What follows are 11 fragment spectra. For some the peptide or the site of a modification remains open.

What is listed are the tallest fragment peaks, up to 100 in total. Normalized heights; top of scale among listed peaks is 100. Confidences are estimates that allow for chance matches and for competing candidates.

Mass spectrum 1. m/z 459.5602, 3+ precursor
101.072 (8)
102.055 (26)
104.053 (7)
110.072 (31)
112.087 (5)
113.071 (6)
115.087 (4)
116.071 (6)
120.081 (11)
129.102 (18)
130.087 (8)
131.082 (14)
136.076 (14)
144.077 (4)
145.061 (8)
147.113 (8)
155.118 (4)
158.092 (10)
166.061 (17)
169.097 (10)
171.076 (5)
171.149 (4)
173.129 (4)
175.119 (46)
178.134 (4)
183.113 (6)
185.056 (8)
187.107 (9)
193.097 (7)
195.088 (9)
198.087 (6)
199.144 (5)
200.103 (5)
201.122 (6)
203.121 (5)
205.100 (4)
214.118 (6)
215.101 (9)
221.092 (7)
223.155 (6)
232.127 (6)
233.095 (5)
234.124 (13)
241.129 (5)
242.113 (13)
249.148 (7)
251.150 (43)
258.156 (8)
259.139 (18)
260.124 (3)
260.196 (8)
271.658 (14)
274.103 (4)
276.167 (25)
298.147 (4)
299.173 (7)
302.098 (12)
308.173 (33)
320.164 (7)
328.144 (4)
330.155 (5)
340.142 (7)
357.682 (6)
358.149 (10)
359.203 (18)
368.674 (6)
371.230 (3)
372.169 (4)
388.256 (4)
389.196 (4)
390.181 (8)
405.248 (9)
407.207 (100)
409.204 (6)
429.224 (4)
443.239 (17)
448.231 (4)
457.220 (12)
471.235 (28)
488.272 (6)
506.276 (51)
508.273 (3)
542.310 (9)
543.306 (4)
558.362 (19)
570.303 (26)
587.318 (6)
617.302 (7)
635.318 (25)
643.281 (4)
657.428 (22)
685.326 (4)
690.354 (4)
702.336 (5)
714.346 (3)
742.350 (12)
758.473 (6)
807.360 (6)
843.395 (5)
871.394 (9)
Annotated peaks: y1+ = 175.119; y2+ = 276.167; y3+ = 407.207; y4+ = 506.276; y5+ = 635.318; y6+ = 807.360; b2+ = 251.150; b3+ = 308.173; b4+ = 471.235; b5+ = 570.303; b6+ = 742.350; b7+ = 871.394; y1-NH3+ = 158.092; y2-H2O+ = 258.156; y2-NH3+ = 259.139; y3-H2O+ = 389.196; y3-NH3+ = 390.181; y5-H2O+ = 617.302; a2+ = 223.155; a4+ = 443.239; a5+ = 542.310; a7+ = 843.395; int GY-CO = 193.097; int HG = 195.088; int MT-CO = 205.100; int GY = 221.092; int MT = 233.095; int D[Carbamidomethyl]E-CO = 274.103; int D[Carbamidomethyl]E = 302.098; int HGY = 358.149; int HGYV = 457.220; imm(E) = 102.055; imm(M) = 104.053; imm(H) = 110.072; imm(R-NH3) = 112.087; imm(Y) = 136.076
Interpretation: IHGYVD[Carbamidomethyl]EVMTR
Est. probability: 75%

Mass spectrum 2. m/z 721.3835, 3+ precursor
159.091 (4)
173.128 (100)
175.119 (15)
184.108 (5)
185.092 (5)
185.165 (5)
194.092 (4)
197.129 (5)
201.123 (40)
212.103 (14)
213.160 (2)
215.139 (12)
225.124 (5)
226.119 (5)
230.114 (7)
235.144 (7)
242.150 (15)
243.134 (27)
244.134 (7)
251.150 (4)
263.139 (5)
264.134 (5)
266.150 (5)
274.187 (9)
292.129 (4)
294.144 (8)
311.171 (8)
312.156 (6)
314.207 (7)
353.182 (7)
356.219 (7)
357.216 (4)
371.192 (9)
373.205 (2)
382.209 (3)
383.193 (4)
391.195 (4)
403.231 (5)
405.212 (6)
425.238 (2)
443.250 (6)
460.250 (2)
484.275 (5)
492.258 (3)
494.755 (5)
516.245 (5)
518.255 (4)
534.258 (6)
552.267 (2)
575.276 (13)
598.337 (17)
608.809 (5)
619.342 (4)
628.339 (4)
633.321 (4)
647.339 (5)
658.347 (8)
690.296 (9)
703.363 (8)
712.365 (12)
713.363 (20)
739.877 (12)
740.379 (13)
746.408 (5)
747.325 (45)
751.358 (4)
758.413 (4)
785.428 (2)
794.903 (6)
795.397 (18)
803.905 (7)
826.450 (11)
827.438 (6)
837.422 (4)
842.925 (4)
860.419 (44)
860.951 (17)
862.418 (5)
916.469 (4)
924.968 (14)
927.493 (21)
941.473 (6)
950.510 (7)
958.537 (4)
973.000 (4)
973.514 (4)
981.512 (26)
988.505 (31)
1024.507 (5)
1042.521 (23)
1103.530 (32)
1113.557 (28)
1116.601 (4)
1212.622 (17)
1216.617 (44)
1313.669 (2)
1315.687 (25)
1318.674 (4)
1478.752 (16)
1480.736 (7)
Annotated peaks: y1+ = 175.119; y2+ = 274.187; y3+ = 403.231; y4+ = 575.276; y5+ = 690.296; y6+ = 747.325; y7+ = 860.419; y8+ = 988.505; y8++ = 494.755; y9+ = 1103.530; y9++ = 552.267; y10+ = 1216.617; y10++ = 608.809; y11+ = 1315.687; y11++ = 658.347; y12+ = 1478.752; y12++ = 739.877; y13++ = 803.905; y15++ = 924.968; y16++ = 981.512; b2+ = 201.123; b3+ = 314.207; b4+ = 443.250; y13-H2O++ = 794.903; y13-NH3++ = 795.397; y16-NH3++ = 973.000; b4-H2O+ = 425.238; b14-H2O++ = 785.428; a2+ = 173.128; int VL-CO = 185.165; int VL = 213.160; int LE-CO = 215.139; int LE-H2O = 225.124; int YV-CO = 235.144; int LQ = 242.150; int LE = 243.134; int YV = 263.139; int QY-CO = 264.134; int QY = 292.129; int ELQ-H2O = 353.182; int LEL = 356.219; int ELQ = 371.192; int QYV = 391.195; int LQY = 405.212; int LELQ = 484.275; int ELQY = 534.258; y12++ isotope = 740.379
Interpretation: TVLELQYVLDKLGDD[Carbamidomethyl]EVR
Est. probability: 35%
Other candidates: TVLELQYVLDKLGD[Carbamidomethyl]DEVR - 20%; TVLELQYVLDKLGDDE[Carbamidomethyl]VR - 15%

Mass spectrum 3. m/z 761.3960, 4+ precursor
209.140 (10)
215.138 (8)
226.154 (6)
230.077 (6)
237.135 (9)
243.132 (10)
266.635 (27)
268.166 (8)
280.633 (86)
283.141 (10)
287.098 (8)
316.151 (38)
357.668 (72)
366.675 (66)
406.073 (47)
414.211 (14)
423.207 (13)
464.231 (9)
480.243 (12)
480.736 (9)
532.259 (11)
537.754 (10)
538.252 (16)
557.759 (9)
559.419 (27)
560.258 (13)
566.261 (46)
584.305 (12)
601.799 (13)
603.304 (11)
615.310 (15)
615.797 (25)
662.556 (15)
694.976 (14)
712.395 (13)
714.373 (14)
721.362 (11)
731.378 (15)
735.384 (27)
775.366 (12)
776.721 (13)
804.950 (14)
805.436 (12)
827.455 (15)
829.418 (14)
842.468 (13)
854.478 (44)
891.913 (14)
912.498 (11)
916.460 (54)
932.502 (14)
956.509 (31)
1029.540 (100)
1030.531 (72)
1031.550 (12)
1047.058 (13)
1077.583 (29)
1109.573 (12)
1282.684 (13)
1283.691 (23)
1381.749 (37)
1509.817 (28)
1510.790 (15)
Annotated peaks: y7+ = 829.418; y8+ = 916.460; y9+ = 1029.540; b2+ = 237.135; b5+ = 560.258; b5++ = 280.633; b6++ = 316.151; b7++ = 366.675; b9++ = 480.243; b10++ = 537.754; b11++ = 566.261; b12++ = 615.797; b17+++ = 615.310; b22+++ = 776.721; y13-NH3++ = 735.384; b7-H2O++ = 357.668; b8-H2O++ = 414.211; a2+ = 209.140; int TL = 215.138; int ND = 230.077; int NDG = 287.098
Interpretation: HVDAHATLNDGVVVQVM[Carbamidomethyl]GLLSNNNQALR
Est. probability: 70%

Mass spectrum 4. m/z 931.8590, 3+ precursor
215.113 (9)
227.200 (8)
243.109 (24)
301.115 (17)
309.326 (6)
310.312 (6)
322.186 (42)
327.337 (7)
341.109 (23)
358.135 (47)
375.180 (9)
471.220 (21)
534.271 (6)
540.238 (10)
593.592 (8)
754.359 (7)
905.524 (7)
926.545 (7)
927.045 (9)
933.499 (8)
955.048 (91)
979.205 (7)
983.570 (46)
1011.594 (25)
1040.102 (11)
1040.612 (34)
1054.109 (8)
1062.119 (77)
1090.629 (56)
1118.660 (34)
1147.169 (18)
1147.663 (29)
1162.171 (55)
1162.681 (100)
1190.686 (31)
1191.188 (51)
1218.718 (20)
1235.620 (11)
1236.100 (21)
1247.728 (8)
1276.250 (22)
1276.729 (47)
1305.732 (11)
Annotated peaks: y17++ = 926.545; y18++ = 955.048; y19++ = 1011.594; y20++ = 1062.119; y21++ = 1118.660; y22++ = 1162.171; y23++ = 1218.718; b2+ = 243.109; b3+ = 358.135; b4+ = 471.220; b3-NH3+ = 341.109; b5-H2O+ = 540.238; a2+ = 215.113; y17++ isotope = 927.045; y22++ isotope = 1162.681
Interpretation: [Carbamidomethyl]-NADLSITLGTSLQIRPSGNLPLATKR
Est. probability: 30%

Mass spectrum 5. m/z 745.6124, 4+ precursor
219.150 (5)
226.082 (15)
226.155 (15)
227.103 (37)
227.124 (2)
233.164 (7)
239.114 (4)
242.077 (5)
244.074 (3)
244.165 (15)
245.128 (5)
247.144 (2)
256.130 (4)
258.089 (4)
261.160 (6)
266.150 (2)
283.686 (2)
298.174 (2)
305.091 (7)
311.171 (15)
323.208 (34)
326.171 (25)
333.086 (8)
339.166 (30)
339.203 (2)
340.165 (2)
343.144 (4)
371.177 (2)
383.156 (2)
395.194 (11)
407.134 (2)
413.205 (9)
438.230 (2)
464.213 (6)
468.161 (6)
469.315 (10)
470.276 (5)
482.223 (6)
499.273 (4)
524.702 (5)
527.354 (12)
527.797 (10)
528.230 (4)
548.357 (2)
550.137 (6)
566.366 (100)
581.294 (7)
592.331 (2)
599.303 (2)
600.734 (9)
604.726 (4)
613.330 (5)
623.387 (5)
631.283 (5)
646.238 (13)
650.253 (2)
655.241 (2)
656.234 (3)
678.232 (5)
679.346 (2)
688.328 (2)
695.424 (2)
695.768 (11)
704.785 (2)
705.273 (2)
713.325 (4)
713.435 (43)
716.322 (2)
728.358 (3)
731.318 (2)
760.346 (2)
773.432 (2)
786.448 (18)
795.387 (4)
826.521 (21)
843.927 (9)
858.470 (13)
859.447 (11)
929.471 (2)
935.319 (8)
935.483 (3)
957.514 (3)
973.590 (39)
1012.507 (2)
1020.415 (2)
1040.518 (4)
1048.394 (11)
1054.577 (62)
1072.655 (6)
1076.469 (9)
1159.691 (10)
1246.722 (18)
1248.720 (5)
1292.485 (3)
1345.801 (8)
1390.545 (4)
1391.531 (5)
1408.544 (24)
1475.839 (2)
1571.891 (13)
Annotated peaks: y2+ = 244.165; y4+ = 469.315; y5+ = 566.366; y5++ = 283.686; y6+ = 713.435; y7+ = 826.521; y8+ = 973.590; y9+ = 1072.655; y10+ = 1159.691; y11+ = 1246.722; y12+ = 1345.801; y14+ = 1571.891; y14++ = 786.448; b2+ = 333.086; b4+ = 550.137; b5+ = 678.232; b7+ = 935.319; b7++ = 468.161; b8+ = 1048.394; b8++ = 524.702; b9++ = 604.726; b10++ = 655.241; b11+ = 1408.544; b11++ = 704.785; y2-H2O+ = 226.155; y17-H2O++ = 957.514; b10-H2O++ = 646.238; b11-H2O+ = 1390.545; b11-NH3+ = 1391.531; b11-H2O++ = 695.768; a2+ = 305.091; int VF-CO = 219.150; int PE = 227.103; int FI-CO = 233.164; int FP = 245.128; int VF = 247.144; int PC[Carbamidomethyl] = 258.089; int FI = 261.160; int TVP = 298.174; int PPK = 323.208; int VPE = 326.171; int PC[Carbamidomethyl]I = 371.177; int PEVS = 413.205; int FPPK = 470.276; int KPC[Carbamidomethyl]I = 499.273; int PEVSSV = 599.303; int PC[Carbamidomethyl]IC[Carbamidomethyl]TV = 731.318
Interpretation: D[Carbamidomethyl]C[Carbamidomethyl]GC[Carbamidomethyl]KPC[Carbamidomethyl]IC[Carbamidomethyl]TVPEVSSVFIFPPKPK
Est. probability: 45%
Other candidates: [Carbamidomethyl]-DC[Carbamidomethyl]GC[Carbamidomethyl]KPC[Carbamidomethyl]IC[Carbamidomethyl]TVPEVSSVFIFPPKPK - 40%

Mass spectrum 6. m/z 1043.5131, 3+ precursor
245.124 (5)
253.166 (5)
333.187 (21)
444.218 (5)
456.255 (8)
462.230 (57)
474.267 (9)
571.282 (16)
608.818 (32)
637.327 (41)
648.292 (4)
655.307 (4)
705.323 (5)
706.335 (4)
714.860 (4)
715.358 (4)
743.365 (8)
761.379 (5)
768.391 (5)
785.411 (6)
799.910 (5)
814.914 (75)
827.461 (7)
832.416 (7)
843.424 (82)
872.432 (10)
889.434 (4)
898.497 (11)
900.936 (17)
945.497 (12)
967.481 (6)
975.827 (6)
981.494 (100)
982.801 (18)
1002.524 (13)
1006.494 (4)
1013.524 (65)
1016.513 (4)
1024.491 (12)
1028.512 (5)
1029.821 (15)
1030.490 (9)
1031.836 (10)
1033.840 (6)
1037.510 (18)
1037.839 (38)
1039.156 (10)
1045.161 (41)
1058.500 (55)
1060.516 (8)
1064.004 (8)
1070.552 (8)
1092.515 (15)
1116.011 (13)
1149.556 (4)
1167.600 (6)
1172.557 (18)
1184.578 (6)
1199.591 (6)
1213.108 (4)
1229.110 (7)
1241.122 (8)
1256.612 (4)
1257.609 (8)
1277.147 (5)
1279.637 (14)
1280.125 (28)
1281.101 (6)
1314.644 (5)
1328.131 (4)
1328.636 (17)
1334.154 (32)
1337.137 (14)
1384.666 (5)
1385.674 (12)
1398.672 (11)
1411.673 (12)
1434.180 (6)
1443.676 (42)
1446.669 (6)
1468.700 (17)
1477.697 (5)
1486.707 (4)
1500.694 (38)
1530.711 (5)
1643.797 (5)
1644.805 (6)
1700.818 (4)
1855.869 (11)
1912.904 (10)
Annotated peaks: y3+ = 333.187; y4+ = 462.230; y6+ = 648.292; y7+ = 761.379; y8+ = 832.416; y9+ = 945.497; y11++ = 637.327; y13++ = 743.365; y14++ = 799.910; y15++ = 843.424; y16++ = 900.936; y18++ = 1058.500; y19++ = 1116.011; y20++ = 1172.557; y21++ = 1229.110; y22++ = 1279.637; y23++ = 1337.137; b4+ = 456.255; b5+ = 571.282; b7+ = 785.411; b8+ = 898.497; b9+ = 1013.524; b10+ = 1199.591; b11+ = 1328.636; b12+ = 1443.676; b13+ = 1530.711; b14+ = 1643.797; b16+ = 1855.869; b17++ = 1006.494; b18++ = 1092.515; b20++ = 1184.578; b21++ = 1241.122; b23++ = 1334.154; b24++ = 1398.672; b25++ = 1434.180; b26++ = 1477.697; y2-NH3+ = 245.124; y4-H2O+ = 444.218; y11-NH3+ = 1256.612; y13-NH3+ = 1468.700; y17-NH3+ = 1912.904; y23-H2O++ = 1328.131; b6-NH3+ = 655.307; b7-NH3+ = 768.391; precursor-H2O+++ = 1037.510; precursor-NH3+++ = 1037.839; b14+ isotope = 1644.805
Interpretation: GELRDTILDWEDSLPDRD[Carbamidomethyl]LALADEASR
Est. probability: 50%
Other candidates: GELRDTILDWEDSLPD[Carbamidomethyl]RDLALADEASR - 20%

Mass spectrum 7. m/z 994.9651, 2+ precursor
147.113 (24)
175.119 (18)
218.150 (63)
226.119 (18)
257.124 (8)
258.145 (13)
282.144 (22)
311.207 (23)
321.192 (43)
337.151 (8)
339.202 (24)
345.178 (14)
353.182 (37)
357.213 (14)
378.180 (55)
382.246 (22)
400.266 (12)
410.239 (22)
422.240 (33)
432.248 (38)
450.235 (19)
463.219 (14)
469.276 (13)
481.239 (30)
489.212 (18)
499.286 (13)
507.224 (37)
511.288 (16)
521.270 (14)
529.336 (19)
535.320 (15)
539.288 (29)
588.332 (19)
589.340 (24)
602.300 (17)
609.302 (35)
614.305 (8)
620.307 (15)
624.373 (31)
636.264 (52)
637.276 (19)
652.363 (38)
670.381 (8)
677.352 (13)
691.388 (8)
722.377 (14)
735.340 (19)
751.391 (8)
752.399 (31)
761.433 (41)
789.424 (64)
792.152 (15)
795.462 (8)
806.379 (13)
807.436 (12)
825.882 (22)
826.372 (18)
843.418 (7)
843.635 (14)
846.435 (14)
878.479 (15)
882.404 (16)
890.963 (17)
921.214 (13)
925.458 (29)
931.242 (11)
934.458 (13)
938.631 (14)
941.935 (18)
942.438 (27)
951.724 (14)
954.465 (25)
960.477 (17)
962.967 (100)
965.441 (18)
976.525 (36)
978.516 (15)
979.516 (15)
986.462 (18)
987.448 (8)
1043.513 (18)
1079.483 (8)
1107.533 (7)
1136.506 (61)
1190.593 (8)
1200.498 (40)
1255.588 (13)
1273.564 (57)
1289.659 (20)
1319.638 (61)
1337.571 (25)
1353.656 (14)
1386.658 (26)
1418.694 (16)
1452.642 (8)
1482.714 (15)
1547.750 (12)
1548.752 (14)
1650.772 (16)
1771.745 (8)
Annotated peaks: y1+ = 147.113; y2+ = 218.150; y3+ = 378.180; y4+ = 507.224; y5+ = 636.264; y6+ = 735.340; y7+ = 882.404; y10+ = 1200.498; y11+ = 1337.571; y14++ = 825.882; b2+ = 226.119; b3+ = 339.202; b4+ = 410.239; b5+ = 539.288; b6+ = 652.363; b7+ = 789.424; b8+ = 846.435; b9+ = 960.477; b10+ = 1107.533; b12+ = 1353.656; b13+ = 1482.714; b14++ = 806.379; b15+ = 1771.745; y4-H2O+ = 489.212; y8-CH4SO+ = 965.441; y9-CH4SO+ = 1079.483; y10-CH4SO+ = 1136.506; y11-CH4SO+ = 1273.564; b3-H2O+ = 321.192; b5-H2O+ = 521.270; b11-CH4SO+ = 1190.593; b12-CH4SO+ = 1289.659; b14-CH4SO+ = 1547.750; a3+ = 311.207; a4+ = 382.246; a5+ = 511.288; a6+ = 624.373; a7+ = 761.433; precursor-CH4SO++ = 962.967; precursor-NH3++ = 986.462; b14-CH4SO+ isotope = 1548.752
Interpretation: D[Dehydrated]KLAELHGNM[Oxidation]FVEEC[Carbamidomethyl]AK
Est. probability: 85%
Calculated monoisotopic mass: 1987.9132 Da; Source protein: NAD-dependent protein deacylase sirtuin-6 (SIRT6, Q8N6T7)

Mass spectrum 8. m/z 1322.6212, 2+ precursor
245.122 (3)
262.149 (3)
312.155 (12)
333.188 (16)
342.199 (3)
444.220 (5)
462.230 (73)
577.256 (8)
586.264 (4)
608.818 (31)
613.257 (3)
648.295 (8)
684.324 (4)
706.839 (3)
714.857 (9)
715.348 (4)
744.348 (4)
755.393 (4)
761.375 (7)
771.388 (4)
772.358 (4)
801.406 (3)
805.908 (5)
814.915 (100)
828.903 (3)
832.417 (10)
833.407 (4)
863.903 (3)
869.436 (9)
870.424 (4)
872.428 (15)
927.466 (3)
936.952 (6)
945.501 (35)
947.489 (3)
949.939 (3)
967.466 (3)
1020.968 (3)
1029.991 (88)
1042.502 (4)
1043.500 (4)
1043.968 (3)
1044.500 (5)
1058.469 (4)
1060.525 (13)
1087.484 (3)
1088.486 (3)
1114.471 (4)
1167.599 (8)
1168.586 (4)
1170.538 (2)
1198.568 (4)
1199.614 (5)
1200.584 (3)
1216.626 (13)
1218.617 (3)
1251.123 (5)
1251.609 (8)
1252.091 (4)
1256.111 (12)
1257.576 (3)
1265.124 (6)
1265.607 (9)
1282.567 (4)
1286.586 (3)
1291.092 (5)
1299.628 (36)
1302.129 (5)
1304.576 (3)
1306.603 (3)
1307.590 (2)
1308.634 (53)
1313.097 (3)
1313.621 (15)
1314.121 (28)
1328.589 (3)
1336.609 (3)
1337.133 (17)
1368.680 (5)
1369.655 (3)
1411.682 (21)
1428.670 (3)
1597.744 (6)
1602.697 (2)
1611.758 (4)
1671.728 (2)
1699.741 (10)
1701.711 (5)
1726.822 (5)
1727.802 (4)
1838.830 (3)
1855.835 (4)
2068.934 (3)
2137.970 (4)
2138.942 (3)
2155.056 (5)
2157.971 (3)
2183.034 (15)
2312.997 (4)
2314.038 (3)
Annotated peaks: y2+ = 262.149; y3+ = 333.188; y4+ = 462.230; y5+ = 577.256; y6+ = 648.295; y7+ = 761.375; y8+ = 832.417; y9+ = 945.501; y10+ = 1060.525; y11+ = 1216.626; y11++ = 608.818; y13++ = 714.857; y15++ = 814.915; y16++ = 872.428; y17++ = 936.952; y18++ = 1029.991; y21++ = 1200.584; y22++ = 1251.123; b5+ = 586.264; b6+ = 772.358; b14+ = 1699.741; b19+ = 2183.034; y2-NH3+ = 245.122; y4-H2O+ = 444.220; y7-NH3+ = 744.348; y10-NH3+ = 1043.500; y11-NH3+ = 1199.614; y13-NH3+ = 1411.682; y15-H2O++ = 805.908; y16-NH3+ = 1726.822; precursor-H2O++ = 1313.621; precursor-NH3++ = 1314.121; int ILD = 342.199; y10-NH3+ isotope = 1044.500
Interpretation: [Formyl]-DTILDWEDSLPDRDLALADEASR
Est. probability: 45%
Other candidates: DT[Formyl]ILDWEDSLPDRDLALADEASR - 10%

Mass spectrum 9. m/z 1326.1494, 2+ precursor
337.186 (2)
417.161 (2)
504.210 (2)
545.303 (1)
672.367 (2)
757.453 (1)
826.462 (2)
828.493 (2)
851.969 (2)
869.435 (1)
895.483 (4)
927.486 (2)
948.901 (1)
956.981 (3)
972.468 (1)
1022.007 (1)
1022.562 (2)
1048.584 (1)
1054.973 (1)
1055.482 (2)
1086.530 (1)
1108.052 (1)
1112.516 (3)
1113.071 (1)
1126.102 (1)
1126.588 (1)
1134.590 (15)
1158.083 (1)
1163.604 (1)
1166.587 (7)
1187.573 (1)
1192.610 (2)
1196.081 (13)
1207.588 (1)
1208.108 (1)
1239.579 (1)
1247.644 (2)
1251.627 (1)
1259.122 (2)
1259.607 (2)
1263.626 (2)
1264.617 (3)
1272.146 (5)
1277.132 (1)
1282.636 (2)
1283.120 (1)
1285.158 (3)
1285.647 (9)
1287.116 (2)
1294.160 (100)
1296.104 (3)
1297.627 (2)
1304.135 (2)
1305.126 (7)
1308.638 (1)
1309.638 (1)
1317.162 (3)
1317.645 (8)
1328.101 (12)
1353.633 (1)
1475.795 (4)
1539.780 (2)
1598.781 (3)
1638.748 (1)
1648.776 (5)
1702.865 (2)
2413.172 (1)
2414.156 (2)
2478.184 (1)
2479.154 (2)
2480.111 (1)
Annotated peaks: y4+ = 545.303; y6+ = 757.453; y7+ = 828.493; y13+ = 1539.780; y16++ = 927.486; y20++ = 1166.587; y9-CH4SO+ = 1048.584; y13-CH4SO+ = 1475.795; y16-CH4SO++ = 895.483; y20-CH4SO++ = 1134.590; y20-NH3++ = 1158.083; b4-H2O+ = 504.210; b21-CH4SO+ = 2413.172; precursor-NH3++ = 1317.645; b21-CH4SO+ isotope = 2414.156
Interpretation: [Carbamidomethyl]-FDTTFESARPTQTHM[Oxidation]ALVQLER
Est. probability: 30%

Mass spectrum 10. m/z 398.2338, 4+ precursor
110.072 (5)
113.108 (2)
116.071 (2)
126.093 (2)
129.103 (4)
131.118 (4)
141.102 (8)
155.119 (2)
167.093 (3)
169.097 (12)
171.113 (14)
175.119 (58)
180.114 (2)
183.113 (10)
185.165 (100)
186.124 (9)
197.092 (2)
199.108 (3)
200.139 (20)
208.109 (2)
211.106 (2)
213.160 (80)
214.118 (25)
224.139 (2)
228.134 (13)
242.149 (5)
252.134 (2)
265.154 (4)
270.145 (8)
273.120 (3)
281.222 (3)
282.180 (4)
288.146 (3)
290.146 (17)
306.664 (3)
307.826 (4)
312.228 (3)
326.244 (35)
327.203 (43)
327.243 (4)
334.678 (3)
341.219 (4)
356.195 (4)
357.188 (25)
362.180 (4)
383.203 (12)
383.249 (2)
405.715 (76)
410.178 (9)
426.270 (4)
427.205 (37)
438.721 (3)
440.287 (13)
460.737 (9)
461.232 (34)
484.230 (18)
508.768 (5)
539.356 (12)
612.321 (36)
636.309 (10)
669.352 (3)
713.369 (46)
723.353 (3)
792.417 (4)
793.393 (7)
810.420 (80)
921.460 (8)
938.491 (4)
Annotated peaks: y1+ = 175.119; y2+ = 290.146; y3+ = 427.205; y4+ = 612.321; y4++ = 306.664; y5+ = 713.369; y5++ = 357.188; y6+ = 810.420; y6++ = 405.715; b2+ = 213.160; b3+ = 326.244; b5+ = 539.356; y2-NH3+ = 273.120; y3-NH3+ = 410.178; y6-H2O+ = 792.417; y6-NH3+ = 793.393; y7-NH3+ = 921.460; y7-H2O++ = 460.737; y7-NH3++ = 461.232; a2+ = 185.165; int PT-CO = 171.113; int VN-CO = 186.124; int PT = 199.108; int NL-CO = 200.139; int VN = 214.118; int NL = 228.134; int LQ = 242.149; int VIV = 312.228; int IVN = 327.203; int NLQ = 356.195; int VIVN = 426.270; int IVNL = 440.287; int PTK[Carbamidomethyl]HD = 636.309; imm(H) = 110.072
Interpretation: LVIVNLQPTK[Carbamidomethyl]HDR
Est. probability: 70%
Other candidates: LVIVNLQPTKH[Carbamidomethyl]DR - 5%

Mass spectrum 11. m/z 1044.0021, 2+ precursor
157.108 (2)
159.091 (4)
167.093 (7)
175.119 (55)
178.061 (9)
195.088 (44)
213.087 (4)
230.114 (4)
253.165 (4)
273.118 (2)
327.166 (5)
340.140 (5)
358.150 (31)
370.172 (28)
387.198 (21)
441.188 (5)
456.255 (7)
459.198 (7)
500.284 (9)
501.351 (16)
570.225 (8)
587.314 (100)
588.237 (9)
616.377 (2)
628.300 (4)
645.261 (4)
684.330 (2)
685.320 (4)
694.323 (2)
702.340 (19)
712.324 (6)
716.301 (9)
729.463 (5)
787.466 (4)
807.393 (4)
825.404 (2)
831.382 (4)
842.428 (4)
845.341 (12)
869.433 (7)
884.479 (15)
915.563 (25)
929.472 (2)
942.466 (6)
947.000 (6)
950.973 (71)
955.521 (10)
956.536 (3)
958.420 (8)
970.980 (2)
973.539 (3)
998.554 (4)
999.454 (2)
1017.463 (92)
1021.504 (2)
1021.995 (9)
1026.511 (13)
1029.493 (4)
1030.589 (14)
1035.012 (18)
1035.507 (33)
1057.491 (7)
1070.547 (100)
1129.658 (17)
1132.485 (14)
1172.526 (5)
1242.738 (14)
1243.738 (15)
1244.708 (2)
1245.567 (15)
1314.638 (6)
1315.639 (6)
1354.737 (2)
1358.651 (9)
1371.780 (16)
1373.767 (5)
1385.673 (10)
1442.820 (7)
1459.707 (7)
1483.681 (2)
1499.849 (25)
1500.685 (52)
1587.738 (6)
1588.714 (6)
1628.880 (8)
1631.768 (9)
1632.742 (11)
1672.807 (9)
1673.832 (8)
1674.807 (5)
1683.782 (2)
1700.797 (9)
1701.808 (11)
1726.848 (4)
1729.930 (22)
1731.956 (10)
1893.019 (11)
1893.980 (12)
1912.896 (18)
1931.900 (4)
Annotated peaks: y1+ = 175.119; y3+ = 387.198; y4+ = 500.284; y5+ = 587.314; y6+ = 702.340; y7+ = 831.382; y8+ = 1017.463; y9+ = 1132.485; y10+ = 1245.567; y11+ = 1358.651; y12+ = 1459.707; y13+ = 1631.768; y15++ = 950.973; b4+ = 456.255; b5+ = 628.300; b7+ = 842.428; b8+ = 955.521; b9+ = 1070.547; b11+ = 1385.673; b12+ = 1500.685; b13+ = 1587.738; b14+ = 1700.797; b16+ = 1912.896; y1-H2O+ = 157.108; y2-NH3+ = 273.118; y3-NH3+ = 370.172; y6-H2O+ = 684.330; y6-NH3+ = 685.320; y8-H2O+ = 999.454; y15-NH3++ = 942.466; b6-NH3+ = 712.324; b7-NH3+ = 825.404; b12-NH3+ = 1483.681; b14-NH3+ = 1683.782; a14+ = 1672.807; precursor-H2O++ = 1035.012; precursor-NH3++ = 1035.507; int PD = 213.087; imm(W) = 159.091; b14+ isotope = 1701.808
Interpretation: GELRD[Carbamidomethyl]TILDWEDSLPDR
Est. probability: 90%
Calculated monoisotopic mass: 2085.9967 Da; Source protein: NAD-dependent protein deacylase sirtuin-6 (SIRT6, Q8N6T7)

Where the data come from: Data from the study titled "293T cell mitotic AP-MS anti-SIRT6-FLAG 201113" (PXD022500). Sample organism: Homo sapiens. The digest was prepared with trypsin. Measured on Q Exactive HF (HCD).